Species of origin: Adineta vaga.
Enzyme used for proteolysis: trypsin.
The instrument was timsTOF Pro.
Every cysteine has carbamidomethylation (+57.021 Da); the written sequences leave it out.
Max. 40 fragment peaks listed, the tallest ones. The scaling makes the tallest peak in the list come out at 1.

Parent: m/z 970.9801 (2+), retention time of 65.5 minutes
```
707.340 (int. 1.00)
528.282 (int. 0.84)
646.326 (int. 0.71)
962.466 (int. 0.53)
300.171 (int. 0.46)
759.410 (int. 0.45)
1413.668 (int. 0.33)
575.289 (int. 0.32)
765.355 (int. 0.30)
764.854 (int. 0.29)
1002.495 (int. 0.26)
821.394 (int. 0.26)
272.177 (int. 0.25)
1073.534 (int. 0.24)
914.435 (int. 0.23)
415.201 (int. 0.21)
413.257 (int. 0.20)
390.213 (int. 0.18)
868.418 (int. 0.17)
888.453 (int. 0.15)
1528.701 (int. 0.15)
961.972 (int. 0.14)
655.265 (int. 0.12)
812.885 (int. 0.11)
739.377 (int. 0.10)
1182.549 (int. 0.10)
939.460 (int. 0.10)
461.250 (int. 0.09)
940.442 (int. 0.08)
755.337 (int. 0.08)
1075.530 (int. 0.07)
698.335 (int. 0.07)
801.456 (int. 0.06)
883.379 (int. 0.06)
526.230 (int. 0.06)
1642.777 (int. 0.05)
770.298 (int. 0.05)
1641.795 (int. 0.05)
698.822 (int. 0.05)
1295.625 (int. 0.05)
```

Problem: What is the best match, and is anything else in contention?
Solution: IWLDPNEANEIANANTR
P(correct): 99%

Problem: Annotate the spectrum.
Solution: 272.177 [a2], 300.171 [b2], 390.213 [y3], 413.257 [b3], 415.201 [internal WLD], 461.250 [y4], 526.230 [internal PNEAN], 528.282 [b4], 575.289 [y5], 646.326 [y6], 655.265 [internal PNEANE], 698.335 [y13-18^2+], 698.822 [y13-17^2+], 707.340 [y13^2+], 739.377 [b6], 759.410 [y7], 764.854 [y14^2+], 765.355 [y14^2+ isotope], 812.885 [y15-17^2+], 821.394 [y15^2+], 868.418 [b7], 888.453 [y8], 914.435 [y16^2+], 939.460 [b8], 961.972 [prec-18^2+], 962.466 [prec-17^2+], 1002.495 [y9], 1073.534 [y10], 1182.549 [b10], 1295.625 [b11], 1413.668 [y13], 1528.701 [y14], 1641.795 [y15]

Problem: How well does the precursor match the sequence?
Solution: m/z calculated: 970.9767. Resulting error: +3.5 ppm.

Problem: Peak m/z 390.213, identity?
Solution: m/z 390.213: y3, the last 3 residues (NTR), charge 1+.

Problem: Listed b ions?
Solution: b2, b3, b4, b6, b7, b8, b10 and b11.

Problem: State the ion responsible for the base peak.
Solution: For m/z 707.340, the assignment is y13^2+: the last 13 residues (PNEANEIANANTR), charge 2+.